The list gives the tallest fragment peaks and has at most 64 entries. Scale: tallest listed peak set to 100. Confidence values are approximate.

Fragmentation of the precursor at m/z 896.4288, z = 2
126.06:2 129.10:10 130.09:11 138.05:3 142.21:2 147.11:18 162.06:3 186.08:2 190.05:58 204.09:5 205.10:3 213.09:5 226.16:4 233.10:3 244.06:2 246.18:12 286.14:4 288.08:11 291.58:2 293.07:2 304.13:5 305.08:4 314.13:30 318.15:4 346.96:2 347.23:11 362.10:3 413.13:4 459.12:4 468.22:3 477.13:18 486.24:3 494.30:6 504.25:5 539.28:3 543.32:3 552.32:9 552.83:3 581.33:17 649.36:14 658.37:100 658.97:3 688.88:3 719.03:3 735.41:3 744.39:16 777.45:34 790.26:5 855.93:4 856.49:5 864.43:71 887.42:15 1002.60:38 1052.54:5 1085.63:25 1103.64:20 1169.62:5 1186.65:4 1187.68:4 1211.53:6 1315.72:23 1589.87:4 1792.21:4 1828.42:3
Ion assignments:
y1-H2O: 129.10
y1-NH3: 130.09
y1: 147.11
a1: 162.06
b1: 190.05
internal DP: 213.09
internal PK: 226.16
y2: 246.18
internal DGD: 288.08
b2: 305.08
internal PDT: 314.13
y3: 347.23
b3: 362.10
b4-CH4SO: 413.13
b4-H2O: 459.12
b4: 477.13
y4: 494.30
internal PDTPK: 539.28
y10-H2O^2: 543.32
y10^2: 552.32
y5: 581.33
y12-H2O^2: 649.36
y12^2: 658.37
y14^2: 744.39
y7: 777.45
b7: 790.26
precursor-CH4SO^2: 864.43
precursor-H2O^2: 887.42
y9: 1002.60
y10-H2O: 1085.63
y10: 1103.64
b11: 1211.53
y12: 1315.72
Candidate: [+42.0106]-M[+15.9949]DGDPDTPKPVSFTVK
Reliability: confident, 99%
Modifications: acetylation on the N-terminus and oxidation on M1
Formula: C78H122N18O28S
Calculated mass: 1790.8397 Da
Bonds covered: 12 of 15
Source protein: Cathelicidin antimicrobial peptide (CAMP, P49913)
Location: 67-82
Species: Homo sapiens
Stretches of unproven order: P5-D6, P8-K9, P10-V11

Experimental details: Sampled organism(s): Homo sapiens. Tandem mass spectra were obtained by HCD.